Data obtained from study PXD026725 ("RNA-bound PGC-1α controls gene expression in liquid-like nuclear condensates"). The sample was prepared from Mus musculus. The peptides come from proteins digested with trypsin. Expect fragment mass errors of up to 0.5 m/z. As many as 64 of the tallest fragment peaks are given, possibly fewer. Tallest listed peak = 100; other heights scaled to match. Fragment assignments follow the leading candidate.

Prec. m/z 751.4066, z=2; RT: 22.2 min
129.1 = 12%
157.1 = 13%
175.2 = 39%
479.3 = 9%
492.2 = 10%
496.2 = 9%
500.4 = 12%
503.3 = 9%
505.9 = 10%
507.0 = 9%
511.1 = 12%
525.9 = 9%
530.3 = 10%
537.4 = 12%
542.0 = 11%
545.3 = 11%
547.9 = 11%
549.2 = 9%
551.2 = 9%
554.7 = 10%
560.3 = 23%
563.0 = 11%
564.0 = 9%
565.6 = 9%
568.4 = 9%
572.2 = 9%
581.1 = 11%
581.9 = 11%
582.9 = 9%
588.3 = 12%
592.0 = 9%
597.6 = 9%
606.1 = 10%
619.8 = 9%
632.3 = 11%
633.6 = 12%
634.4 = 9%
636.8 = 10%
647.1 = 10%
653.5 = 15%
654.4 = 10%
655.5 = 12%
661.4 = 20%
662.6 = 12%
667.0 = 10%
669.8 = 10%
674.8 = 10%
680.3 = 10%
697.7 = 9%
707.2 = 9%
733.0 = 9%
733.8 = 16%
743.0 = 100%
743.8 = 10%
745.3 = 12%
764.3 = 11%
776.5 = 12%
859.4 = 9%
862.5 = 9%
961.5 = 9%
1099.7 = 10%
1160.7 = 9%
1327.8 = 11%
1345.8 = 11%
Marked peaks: 175.2 (y1); 157.1 (y1-H2O); 745.3 (y7); 129.1 (a1); 632.3 (y6); 1327.8 (b12); 545.3 (y5); 1345.8 (y12); 1099.7 (b10); 961.5 (y9)
Potential peptides:
  RKQQSEISAAVER [very strong]
Molecular formula: C61H108N22O22 | Matched intensity: 17% | Cleavages seen: 7 of 12 | Source protein: Protein PRRC2C (Prrc2c, Q3TLH4) | Taxon: Mus musculus | Stretches of unproven order: K2-Q4, S5-E6, V11-E12